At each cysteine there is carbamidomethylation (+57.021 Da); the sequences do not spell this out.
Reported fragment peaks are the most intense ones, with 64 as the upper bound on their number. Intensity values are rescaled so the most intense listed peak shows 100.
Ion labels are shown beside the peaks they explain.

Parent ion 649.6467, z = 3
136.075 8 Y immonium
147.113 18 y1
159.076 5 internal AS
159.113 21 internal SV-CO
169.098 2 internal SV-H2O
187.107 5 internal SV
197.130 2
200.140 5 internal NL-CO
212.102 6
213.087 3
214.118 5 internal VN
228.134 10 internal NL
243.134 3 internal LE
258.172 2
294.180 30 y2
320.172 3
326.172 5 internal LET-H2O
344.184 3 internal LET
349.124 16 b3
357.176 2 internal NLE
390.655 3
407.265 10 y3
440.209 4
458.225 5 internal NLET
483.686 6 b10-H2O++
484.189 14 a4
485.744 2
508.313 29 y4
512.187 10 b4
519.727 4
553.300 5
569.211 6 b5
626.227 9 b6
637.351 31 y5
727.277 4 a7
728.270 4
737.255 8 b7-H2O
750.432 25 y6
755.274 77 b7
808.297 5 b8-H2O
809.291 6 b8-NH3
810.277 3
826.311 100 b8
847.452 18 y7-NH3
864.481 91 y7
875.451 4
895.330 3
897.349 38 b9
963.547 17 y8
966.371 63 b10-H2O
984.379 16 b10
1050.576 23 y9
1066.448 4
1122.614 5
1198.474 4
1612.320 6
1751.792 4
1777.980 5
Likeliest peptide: ND(-18.01)HYGGEAASVNLETLFK
Conf.: strong
Modifications: dehydration on D2
Monoisotopic mass: 1945.9170 Da
Share of listed intensity explained: 91%
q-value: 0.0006
Source protein: Rab GDP dissociation inhibitor (SMACR_01701, A0A8S9A132)
Location: 40-57
Species: Sordaria macrospora
Observed mass: 1945.918 Da
Residues the ladder does not order: N1-H3

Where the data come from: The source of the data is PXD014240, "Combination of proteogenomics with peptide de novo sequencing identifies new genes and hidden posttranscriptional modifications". Source species: Sordaria macrospora. Recorded for this sample: strain: R19027 (wild type); genotype: wild type; genome: PRJNA391581; material: mycelium; time: 7 days; medium: BMM liquid medium; method: trypsin digestion, pH 8. Digestion: trypsin.